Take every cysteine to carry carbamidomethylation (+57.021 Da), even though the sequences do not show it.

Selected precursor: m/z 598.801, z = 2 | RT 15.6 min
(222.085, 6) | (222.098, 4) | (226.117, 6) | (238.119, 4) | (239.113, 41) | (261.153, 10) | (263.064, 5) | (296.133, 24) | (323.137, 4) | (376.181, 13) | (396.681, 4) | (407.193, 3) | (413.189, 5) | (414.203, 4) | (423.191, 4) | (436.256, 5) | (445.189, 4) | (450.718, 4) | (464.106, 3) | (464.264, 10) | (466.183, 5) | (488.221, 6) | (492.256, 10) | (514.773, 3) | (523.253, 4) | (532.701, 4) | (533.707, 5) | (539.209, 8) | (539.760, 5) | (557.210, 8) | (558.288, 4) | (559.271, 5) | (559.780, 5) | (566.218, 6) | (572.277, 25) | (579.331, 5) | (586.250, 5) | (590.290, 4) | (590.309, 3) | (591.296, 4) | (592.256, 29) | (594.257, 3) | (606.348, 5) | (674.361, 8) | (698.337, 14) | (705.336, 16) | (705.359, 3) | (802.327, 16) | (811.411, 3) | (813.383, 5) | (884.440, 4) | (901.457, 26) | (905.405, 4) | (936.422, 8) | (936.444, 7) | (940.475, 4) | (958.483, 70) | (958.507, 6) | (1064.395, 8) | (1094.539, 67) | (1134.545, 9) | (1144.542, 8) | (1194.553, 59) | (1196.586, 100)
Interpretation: THGPVLSEDNK [confident]
Chemical formula: C50H81N15O19; Protein: NADH-quinone oxidoreductase subunit D (nuoD, Q9A6X4); Protein positions: 287-297; Order taken from the database: T1-H2, P4-V5, S7-E8, N10-K11
Fragment annotation: 239.113 -> b2, 261.153 -> y2, 296.133 -> b3, 376.181 -> y3, 445.189 -> int. LSED, 464.264 -> a5, 492.256 -> b5, 539.760 -> y10-NH3++, 590.290 -> parent-NH3++, 592.256 -> y5, 674.361 -> b7-H2O, 705.336 -> y6, 884.440 -> y8-NH3, 901.457 -> y8, 936.444 -> b9, 940.475 -> y9-H2O, 958.483 -> y9, 1196.586 -> parent

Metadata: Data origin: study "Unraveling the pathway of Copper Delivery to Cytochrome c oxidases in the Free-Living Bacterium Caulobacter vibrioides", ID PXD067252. The sample material stems from Caulobacter vibrioides NA1000. Recorded for this sample: strain: NA1000; material: whole cells. Digest: trypsin. Instrument used: timsTOF Pro.